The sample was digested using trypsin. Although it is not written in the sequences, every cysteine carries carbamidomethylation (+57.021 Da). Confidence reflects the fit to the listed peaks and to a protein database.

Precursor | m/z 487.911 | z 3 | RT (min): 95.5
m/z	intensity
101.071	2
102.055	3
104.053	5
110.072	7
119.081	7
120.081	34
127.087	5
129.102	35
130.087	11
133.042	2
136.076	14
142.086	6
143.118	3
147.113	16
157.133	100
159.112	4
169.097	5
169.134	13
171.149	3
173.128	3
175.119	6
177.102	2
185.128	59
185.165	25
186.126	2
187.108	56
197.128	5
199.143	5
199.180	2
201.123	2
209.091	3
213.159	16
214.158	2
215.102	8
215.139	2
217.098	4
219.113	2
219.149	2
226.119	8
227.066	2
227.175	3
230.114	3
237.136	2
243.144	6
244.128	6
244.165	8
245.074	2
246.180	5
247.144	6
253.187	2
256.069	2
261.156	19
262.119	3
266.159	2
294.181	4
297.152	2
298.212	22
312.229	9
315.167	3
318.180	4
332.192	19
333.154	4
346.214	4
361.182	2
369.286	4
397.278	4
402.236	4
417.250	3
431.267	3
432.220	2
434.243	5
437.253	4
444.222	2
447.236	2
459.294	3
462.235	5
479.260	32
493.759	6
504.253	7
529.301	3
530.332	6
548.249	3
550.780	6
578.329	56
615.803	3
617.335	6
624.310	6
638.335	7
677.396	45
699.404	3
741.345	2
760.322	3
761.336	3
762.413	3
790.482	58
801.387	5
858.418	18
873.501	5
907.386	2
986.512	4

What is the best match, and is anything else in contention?
DVFNKGYGFGMVK
Reliability: 99%

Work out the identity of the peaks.
imm M = 104.053, imm F = 120.081, y1-H2O = 129.102, y1-NH3 = 130.087, imm Y = 136.076, y1 = 147.113, a2 = 187.108, b2 = 215.102, y2 = 246.180, internal GFG = 262.119, y4 = 434.243, internal FNKG = 447.236, y9++ = 493.759, y10++ = 550.780, y11-NH3++ = 615.803, y11++ = 624.310, y6 = 638.335, y7 = 801.387, y8 = 858.418, y9 = 986.512
Probable second peptide in the scan: AILVVFANK, charge 2, m/z 487.81; its peaks: b2 = 185.128, y2 = 261.156, b3 = 298.212, y3 = 332.192, b4 = 397.278, y4 = 479.260, y5 = 578.329, y6 = 677.396, y7 = 790.482